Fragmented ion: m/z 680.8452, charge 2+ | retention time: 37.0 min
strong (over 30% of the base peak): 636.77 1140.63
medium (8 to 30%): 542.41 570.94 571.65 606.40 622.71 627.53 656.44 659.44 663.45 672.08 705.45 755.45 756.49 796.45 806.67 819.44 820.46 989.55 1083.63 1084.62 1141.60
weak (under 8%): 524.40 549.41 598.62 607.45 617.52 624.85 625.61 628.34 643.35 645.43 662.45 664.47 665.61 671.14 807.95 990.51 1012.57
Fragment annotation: 549.41 [y6] | 606.40 [y7 +G] | 705.45 [y8 +V] | 819.44 [y9 +N] | 989.55 [y11 +GL] | 542.41 [b7] | 656.44 [b8 +N] | 755.45 [b9 +V] | 1012.57 [b12 +GSL] | 1083.63 [b13 +A] | 1140.63 [b14 +G] | 524.40 [b7-H2O] | 672.08 [prec-H2O^2] | 607.45 [y7 iso1] | 756.49 [b9 iso1] | 820.46 [y9 iso1] | 990.51 [y11 iso1] | 1084.62 [b13 iso1] | 1141.60 [b14 iso1]
Putative peptide: AGATAGLNVGSLAGMA (prob. 0.99)
Mass error: -4.3 ppm
Matched intensity: 45%
Bond coverage: 8 of 15
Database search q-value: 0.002
Neutral mass: 1359.676 Da
Cleavage: one end was not made by the enzyme

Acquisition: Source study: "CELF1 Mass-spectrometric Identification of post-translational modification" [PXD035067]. Sample: Homo sapiens. Sample conditions: strain: MCF-10A; material: cells, GFP-CELF1 immunoprecipitate gel band; genotype: overexpression of GFP-tagged wild-type CELF1; extract: chymotrypsin digest. The protein sample was treated with chymotrypsin for digestion. Instrument: Orbitrap Fusion Lumos (fragmentation by CID). Fragment m/z values are accurate only to about 0.5.